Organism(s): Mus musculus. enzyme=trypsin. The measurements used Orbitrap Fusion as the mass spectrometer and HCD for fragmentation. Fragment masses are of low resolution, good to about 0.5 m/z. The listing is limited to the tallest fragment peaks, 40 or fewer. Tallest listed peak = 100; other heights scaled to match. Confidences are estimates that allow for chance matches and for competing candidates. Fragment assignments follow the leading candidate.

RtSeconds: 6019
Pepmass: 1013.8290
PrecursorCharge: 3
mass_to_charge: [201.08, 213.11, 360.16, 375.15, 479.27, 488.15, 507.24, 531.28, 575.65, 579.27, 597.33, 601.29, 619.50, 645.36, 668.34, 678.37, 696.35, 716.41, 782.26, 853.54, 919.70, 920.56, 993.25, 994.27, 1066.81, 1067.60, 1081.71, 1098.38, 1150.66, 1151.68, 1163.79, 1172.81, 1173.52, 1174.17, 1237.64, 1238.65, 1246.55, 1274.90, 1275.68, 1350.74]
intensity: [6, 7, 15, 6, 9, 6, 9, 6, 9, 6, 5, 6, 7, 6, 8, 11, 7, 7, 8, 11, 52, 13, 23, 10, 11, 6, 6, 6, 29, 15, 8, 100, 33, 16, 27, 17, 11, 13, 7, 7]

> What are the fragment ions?
201.08,b2
375.15,y3
531.28,b6-18
619.50,y12^2+
645.36,y6
668.34,a7
678.37,b7-18
696.35,b7
716.41,y7
782.26,y22^3+
853.54,y8
919.70,y18^2+
993.25,y19^2+
1066.81,y20^2+
1150.66,y11
1151.68,y11 iso1
1163.79,y22-18^2+
1172.81,y22^2+
1237.64,y12
1238.65,y12 iso1
1246.55,y23^2+
1274.90,y24^2+
1350.74,y13

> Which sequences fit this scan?
VTGSFGFPDFFPCDTAISPSLHAAAQISR
Estimated probability: 0.99